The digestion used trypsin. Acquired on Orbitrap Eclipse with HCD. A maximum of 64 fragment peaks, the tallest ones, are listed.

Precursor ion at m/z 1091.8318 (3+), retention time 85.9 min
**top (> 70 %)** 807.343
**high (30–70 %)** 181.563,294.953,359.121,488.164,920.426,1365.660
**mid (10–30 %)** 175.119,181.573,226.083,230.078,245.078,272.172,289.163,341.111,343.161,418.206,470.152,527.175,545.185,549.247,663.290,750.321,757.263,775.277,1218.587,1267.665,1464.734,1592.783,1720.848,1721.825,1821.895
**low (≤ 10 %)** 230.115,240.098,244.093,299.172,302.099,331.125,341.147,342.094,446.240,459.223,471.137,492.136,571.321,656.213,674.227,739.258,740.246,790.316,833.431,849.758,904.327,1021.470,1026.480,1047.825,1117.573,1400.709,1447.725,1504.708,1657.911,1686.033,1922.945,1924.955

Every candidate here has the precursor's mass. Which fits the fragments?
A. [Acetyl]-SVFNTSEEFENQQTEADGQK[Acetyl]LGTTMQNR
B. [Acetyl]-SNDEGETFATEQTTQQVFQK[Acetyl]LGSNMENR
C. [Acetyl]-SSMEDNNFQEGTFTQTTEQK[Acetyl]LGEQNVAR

Option B. Ion types: b and y; matched: 3 for A, 21 for B and 1 for C.

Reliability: 99%
Marked peaks:
807.343	y7
359.121	b3
1365.660	y11
920.426	y8
488.164	b4
1218.587	y10
1464.734	y12
545.185	b5
230.078	internal ND
289.163	y2
175.119	y1
757.263	b7-H2O
226.083	b2-H2O
245.078	internal DE
1592.783	y13
750.321	y6
663.290	y5
470.152	b4-H2O
341.111	b3-H2O
549.247	y4
527.175	b5-H2O
1821.895	y15
1720.848	y14
418.206	y3
775.277	b7
342.094	b3-NH3
790.316	y7-NH3
471.137	b4-NH3
446.240	internal FQK[Acetyl]
331.125	a3
299.172	internal QK[Acetyl]
674.227	b6
230.115	internal QT
1922.945	y16
302.099	internal DEG
904.327	b8-H2O
656.213	b6-H2O
459.223	internal QTTQ
244.093	b2